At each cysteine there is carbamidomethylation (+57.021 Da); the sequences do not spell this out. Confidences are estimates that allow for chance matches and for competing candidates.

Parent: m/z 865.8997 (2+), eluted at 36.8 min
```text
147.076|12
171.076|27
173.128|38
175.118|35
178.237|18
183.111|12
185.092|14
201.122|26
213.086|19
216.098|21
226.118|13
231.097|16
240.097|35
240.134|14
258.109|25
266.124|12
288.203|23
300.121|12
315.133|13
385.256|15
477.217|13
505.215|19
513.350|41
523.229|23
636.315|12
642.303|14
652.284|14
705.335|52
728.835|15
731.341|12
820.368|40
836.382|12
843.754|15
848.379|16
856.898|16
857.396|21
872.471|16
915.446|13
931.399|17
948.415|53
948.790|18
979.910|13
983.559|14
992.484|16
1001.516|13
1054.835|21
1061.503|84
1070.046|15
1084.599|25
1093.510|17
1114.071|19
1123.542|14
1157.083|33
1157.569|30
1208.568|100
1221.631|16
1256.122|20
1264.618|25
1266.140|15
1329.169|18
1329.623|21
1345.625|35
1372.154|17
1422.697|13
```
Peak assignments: {"175.118": "y1", "240.097": "b2-H2O", "258.109": "b2", "266.124": "internal-QH", "288.203": "y2", "505.215": "b4-H2O", "523.229": "b4", "652.284": "b5-H2O", "705.335": "y5", "728.835": "y11-NH3^2", "820.368": "y6", "856.898": "prec-H2O^2", "857.396": "prec-NH3^2", "931.399": "y7-NH3", "948.415": "y7", "1061.503": "y8", "1208.568": "y9", "1345.625": "y10"}
Likeliest peptide: EQQHFLQDCQELR, probability 0.99
Precursor mass error: +0.4 ppm; Intensity explained: 43%; Cleavages seen: 9 of 12; Neutral mass: 1729.785 Da

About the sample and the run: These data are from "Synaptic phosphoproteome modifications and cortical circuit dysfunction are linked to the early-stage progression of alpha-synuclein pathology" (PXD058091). Species of origin: Mus musculus. Experimental condition: strain: C57; material: sensorimotor cortex homogenate; treatment: alpha-synuclein preformed fibrils; time: 3 months post-injection; extract: phosphopeptide enrichment (PolyMAC). Proteolysis: trypsin. Instrument: Orbitrap Fusion Lumos; fragmentation: HCD.